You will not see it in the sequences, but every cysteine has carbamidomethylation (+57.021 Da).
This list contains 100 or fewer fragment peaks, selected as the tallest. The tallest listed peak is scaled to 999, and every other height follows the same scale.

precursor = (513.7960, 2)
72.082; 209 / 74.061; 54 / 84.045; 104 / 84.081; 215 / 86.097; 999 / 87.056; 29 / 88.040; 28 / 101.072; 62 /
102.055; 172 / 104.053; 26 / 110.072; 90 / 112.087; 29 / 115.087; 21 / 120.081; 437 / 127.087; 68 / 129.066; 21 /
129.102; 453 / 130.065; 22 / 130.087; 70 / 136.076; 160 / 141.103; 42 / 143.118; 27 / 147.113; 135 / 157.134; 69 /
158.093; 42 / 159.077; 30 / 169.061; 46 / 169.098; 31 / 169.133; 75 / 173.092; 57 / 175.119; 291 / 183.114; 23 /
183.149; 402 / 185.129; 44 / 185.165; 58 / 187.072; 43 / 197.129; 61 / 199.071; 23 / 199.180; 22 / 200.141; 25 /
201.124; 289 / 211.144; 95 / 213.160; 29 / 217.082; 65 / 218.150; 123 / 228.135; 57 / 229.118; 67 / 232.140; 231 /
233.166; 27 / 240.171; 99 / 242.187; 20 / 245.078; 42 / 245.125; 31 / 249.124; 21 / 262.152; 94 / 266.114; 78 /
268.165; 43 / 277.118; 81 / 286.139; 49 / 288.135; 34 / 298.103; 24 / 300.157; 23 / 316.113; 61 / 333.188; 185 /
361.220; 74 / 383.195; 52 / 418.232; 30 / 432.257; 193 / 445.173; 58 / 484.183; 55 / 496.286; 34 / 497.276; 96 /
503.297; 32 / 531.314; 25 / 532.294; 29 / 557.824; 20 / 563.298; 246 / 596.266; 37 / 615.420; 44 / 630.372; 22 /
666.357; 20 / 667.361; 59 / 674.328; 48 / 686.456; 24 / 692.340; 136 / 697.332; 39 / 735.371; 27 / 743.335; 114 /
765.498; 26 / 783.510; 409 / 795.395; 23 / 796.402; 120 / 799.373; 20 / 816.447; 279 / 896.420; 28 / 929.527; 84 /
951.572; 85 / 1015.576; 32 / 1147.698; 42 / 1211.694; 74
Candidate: PIGEVLAEAK
How sure: 0.99
Elemental formula: C46H79N11O15
Theoretical neutral mass: 1025.5757 Da
Mass error: +1.7 ppm
Bond coverage: 7 of 9
Species: Enterobacter cloacae
Precursor neutral mass: 1025.577 Da
Order taken from the database: E4-V5, A7-E8
Peak assignments: 72.082 V immonium; 84.045 E-H2O immonium; 84.081 K-NH3 immonium; 86.097 L/I immonium; 102.055 E immonium; 129.102 y1-H2O+; 130.087 y1-NH3+; 147.113 y1+; 183.149 a2+; 200.141 y2-H2O+; 201.124 y2-NH3+; 211.144 b2+; 218.150 y2+; 240.171 a3+; 268.165 b3+; 286.139 GEV internal; 300.157 IGE internal; 418.232 y4+; 531.314 y5+; 816.447 y8+; 929.527 y9+

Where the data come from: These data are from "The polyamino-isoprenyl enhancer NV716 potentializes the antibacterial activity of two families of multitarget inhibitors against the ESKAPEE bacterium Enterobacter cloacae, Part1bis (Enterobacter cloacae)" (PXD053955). The sample analysed here came from Enterobacter cloacae. Conditions of this sample: strain: ATCC 23355; material: cell lysate; extract: streptavidin enrichment of click-labelled proteins. Proteins were proteolysed with trypsin. Which instrument? Q Exactive Plus. Fragment peaks have been charge-reduced to 1+ wherever their charge could be determined.